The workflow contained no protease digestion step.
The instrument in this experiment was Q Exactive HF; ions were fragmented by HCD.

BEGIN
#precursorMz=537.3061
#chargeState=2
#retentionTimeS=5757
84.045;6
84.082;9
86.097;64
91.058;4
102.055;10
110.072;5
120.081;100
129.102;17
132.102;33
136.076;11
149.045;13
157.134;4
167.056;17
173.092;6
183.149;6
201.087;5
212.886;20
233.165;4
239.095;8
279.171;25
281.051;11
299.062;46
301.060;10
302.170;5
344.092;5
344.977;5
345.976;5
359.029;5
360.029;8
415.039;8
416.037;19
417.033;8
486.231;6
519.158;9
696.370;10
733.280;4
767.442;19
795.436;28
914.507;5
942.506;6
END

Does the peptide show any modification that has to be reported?
No, nothing to report.

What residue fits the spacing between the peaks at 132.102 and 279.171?
The distance between the peaks is 147.069, which fits the residue mass of phenylalanine (F), 147.068.

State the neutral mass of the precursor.
Using (m/z − 1.00728) × 2, the mass is 1072.598 Da.

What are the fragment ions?
84.045 is imm(E-H2O) | 86.097 is imm(L/I) | 102.055 is imm(E) | 120.081 is imm(F) | 132.102 is y1 | 173.092 is a2 | 201.087 is b2 | 279.171 is y2 | 486.231 is b4 | 696.370 is b6 | 767.442 is a7 | 795.436 is b7 | 914.507 is a8 | 942.506 is b8

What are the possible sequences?
AEERPLVFL (0.99)